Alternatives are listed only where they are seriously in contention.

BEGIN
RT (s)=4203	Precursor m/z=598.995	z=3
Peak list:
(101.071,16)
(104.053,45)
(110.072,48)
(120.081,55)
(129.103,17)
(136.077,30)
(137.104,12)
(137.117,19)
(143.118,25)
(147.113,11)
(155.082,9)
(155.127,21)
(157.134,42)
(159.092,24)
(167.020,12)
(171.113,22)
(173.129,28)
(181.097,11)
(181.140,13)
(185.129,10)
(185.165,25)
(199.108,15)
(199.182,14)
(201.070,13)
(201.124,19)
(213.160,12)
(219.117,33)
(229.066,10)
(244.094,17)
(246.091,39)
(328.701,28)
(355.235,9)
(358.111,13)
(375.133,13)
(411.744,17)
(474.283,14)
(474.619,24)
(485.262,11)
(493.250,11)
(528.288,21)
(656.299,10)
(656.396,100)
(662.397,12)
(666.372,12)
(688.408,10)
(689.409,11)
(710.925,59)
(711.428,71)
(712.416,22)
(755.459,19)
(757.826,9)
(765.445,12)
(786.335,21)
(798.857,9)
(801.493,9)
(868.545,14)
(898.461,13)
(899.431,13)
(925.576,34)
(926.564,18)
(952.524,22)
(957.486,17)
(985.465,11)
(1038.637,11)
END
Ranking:
1. MNEPPTSLGLVPHQIR[Label:13C(6)] (99%)
Modified residues: a heavy SILAC label on R16 | Monoisotopic mass: 1793.9554 Da | Explained intensity: 42% | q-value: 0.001 | Protein: Ubiquitin-like modifier-activating enzyme ATG7 (ATG7, O95352) | Organism: Homo sapiens | Measured neutral mass: 1793.963 Da | Residues the ladder does not order: M1-N2, P5-L8, P12-I15
Annotated peaks: 656.396: y5; 711.428: y13^2 13C; 710.925: y13^2; 110.072: immonium H; 104.053: immonium M; 246.091: b2; 925.576: y8; 328.701: y5^2; 474.619: y13^3 13C; 755.459: y6; 101.071: immonium Q; 474.283: y13^3; 868.545: y7; 375.133: b3; 181.140: y1; 358.111: b3-NH3; 662.397: y12^2; 229.066: b2-NH3

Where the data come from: The sample derives from Homo sapiens. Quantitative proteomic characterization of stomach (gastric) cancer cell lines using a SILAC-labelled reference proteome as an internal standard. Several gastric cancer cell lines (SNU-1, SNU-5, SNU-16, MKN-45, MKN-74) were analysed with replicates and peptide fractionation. Sample conditions: strain: SNU-16; material: cells; health: stomach cancer; fraction: fraction 6. Enzymatic digestion was performed using trypsin. Fragmentation: HCD; instrument: Q Exactive.